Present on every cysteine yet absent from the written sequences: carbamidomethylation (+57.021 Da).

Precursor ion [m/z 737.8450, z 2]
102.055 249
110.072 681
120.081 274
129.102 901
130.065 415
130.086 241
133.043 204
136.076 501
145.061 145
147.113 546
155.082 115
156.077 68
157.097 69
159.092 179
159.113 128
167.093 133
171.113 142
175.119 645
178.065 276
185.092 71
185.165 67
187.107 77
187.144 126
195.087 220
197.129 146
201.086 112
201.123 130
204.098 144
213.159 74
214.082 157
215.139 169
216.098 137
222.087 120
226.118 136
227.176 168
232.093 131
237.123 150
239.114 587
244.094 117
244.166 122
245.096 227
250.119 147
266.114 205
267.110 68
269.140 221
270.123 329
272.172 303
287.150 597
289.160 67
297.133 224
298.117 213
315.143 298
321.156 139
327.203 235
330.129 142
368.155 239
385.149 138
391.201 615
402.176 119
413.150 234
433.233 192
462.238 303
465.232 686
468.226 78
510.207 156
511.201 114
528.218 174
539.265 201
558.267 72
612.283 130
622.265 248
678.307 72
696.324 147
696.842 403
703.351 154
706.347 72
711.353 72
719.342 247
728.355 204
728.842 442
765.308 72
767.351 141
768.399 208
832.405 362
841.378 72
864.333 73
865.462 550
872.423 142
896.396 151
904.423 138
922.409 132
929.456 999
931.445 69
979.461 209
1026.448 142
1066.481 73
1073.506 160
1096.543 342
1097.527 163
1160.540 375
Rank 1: QWSGSPPICAPM(+15.99)K
Estimated probability: 99%
Modifications: oxidation on M12
Monoisotopic mass: 1473.6745 Da
Mass error: +0.7 ppm
Cleavages seen: 8 of 12
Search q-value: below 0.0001
Protein match: Sushi repeat-containing protein SRPX2 (SRPX2, O60687)
Residues: 311-323
Measured neutral mass: 1473.675 Da
Ion assignments:
- y1 +K, 147.11
- y3 +PM(+15.99), 391.20
- y4 +A, 462.24
- y5 +C, 622.27
- y7 +PI, 832.41
- y8 +P, 929.46
- y8^2, 465.23
- y10 +GS, 1073.51
- y11 +S, 1160.54
- b2 +QW, 315.14
- b3 +S, 402.18
- y1-18, 129.10
- y1-17, 130.09
- y3-64, 327.20
- y5-64, 558.27
- y8-64, 865.46
- y8-64^2, 433.23
- y11-64, 1096.54
- b2-18, 297.13
- b2-17, 298.12
- b3-17, 385.15
- b5-18, 528.22
- b10-18, 1066.48
- a2, 287.15
- precursor-18^2, 728.84
- int(SGS-18), 214.08
- int(SGS), 232.09
- int(PPIC), 468.23
- int(PPICA), 539.27
- Imm-C(cam), 133.04
- Imm-W, 159.09

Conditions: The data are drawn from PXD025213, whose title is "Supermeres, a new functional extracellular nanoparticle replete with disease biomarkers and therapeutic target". The sample was sourced from Homo sapiens. The digesting enzyme was trypsin. How were the spectra acquired? On Q Exactive Plus, using HCD.